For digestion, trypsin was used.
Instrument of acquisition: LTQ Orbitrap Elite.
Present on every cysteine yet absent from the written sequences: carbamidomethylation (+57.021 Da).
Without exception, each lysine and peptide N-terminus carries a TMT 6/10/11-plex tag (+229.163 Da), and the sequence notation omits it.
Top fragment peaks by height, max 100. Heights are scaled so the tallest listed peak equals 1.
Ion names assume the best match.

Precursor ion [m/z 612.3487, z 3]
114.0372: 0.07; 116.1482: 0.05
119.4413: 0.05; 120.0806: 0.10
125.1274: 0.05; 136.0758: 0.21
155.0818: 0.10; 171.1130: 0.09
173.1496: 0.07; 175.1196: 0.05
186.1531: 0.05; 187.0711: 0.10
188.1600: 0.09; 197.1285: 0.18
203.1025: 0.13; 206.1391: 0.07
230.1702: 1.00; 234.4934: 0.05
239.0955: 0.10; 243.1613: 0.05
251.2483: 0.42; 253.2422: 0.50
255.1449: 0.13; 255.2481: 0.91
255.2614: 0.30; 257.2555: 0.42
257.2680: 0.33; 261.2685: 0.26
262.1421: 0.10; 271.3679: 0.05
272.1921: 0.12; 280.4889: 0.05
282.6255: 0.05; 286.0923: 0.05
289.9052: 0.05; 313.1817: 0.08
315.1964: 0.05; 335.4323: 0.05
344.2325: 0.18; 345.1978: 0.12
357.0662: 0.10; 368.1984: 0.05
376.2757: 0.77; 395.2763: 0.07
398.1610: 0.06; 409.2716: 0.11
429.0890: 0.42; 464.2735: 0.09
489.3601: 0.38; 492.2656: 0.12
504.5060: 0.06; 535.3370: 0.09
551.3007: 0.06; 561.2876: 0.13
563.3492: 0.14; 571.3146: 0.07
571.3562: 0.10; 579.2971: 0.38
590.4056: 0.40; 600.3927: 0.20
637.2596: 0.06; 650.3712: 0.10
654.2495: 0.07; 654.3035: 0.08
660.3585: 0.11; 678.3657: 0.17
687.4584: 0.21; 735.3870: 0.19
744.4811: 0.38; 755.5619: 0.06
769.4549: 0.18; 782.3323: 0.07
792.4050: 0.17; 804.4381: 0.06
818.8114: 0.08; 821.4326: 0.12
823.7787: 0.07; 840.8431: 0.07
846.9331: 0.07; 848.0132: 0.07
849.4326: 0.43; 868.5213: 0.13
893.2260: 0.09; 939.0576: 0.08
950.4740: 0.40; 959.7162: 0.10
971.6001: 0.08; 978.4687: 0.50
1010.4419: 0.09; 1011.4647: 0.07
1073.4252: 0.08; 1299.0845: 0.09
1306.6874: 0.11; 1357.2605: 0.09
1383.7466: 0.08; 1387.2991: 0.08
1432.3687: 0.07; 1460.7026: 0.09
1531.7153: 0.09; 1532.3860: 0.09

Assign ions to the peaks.
376.2757 = y1; 489.3601 = y2; 590.4056 = y3; 687.4584 = y4; 344.2325 = y4(2+); 744.4811 = y5; 345.1978 = b1; 492.2656 = b2; 579.2971 = b3; 678.3657 = b4; 735.3870 = b5; 792.4050 = b6; 849.4326 = b7; 978.4687 = b8; 561.2876 = b3-18; 660.3585 = b4-18; 464.2735 = a2; 551.3007 = a3; 650.3712 = a4; 821.4326 = a7; 950.4740 = a8; 120.0806 = Imm-F; 230.1702 = intact tag

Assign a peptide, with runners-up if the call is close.
DFSVGGGELGPTLK (confidence 99%)

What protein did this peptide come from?
long-chain-fatty-acid--CoA ligase (A0A3Q2E8K7), residues 700 to 713.

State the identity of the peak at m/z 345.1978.
Peak m/z 345.1978 -> b1: the first residue (D), charge 1+.

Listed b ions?
b1, b2, b3, b4, b5, b6, b7 and b8.

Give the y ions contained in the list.
y1, y2, y3, y4 and y5.